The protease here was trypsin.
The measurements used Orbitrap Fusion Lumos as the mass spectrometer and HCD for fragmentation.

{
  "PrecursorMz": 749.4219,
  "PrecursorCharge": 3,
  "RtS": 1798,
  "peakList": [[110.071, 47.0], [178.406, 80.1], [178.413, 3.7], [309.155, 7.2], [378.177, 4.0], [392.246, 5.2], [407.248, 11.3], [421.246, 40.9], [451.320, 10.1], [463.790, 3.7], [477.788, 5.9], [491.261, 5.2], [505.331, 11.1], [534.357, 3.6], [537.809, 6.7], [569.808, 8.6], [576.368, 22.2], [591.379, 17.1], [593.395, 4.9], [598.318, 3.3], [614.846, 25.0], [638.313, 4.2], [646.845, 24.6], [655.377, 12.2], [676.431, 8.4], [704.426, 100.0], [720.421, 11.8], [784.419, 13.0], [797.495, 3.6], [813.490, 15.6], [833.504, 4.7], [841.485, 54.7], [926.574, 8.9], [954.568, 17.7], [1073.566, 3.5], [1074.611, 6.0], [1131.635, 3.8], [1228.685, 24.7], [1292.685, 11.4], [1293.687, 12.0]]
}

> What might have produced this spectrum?
  [TMTpro]-SLAQHIPGPGSIEGM[Oxidation]K[TMTpro] (99%)

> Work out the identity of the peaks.
451.320 y1 +K[TMTpro]
655.377 y3 +GM[Oxidation]
784.419 y4 +E
569.808 y8^2+
598.318 y9^2+ +G
1292.685 y10 +P
646.845 y10^2+
392.246 b1 +[TMTpro]-S
505.331 b2 +L
576.368 b3 +A
704.426 b4 +Q
841.485 b5 +H
421.246 b5^2+
954.568 b6 +I
477.788 b6^2+
534.357 y2-64
591.379 y3-64
720.421 y4-64
833.504 y5-64
1074.611 y8-64
537.809 y8-64^2+
1131.635 y9-64
1228.685 y10-64
614.846 y10-64^2+
676.431 a4
813.490 a5
926.574 a6
309.155 internal PGPG
110.071 imm H
1293.687 y10 isotope

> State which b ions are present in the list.
b1, b2, b3, b4, b5 and b6.

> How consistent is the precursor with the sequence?
The theoretical m/z is 749.4201, which gives an error of +2.4 ppm.

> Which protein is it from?
Syntaxin-binding protein 5-like (STXBP5L, Q9Y2K9), residues 1111 to 1126.

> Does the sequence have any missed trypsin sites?
No, none.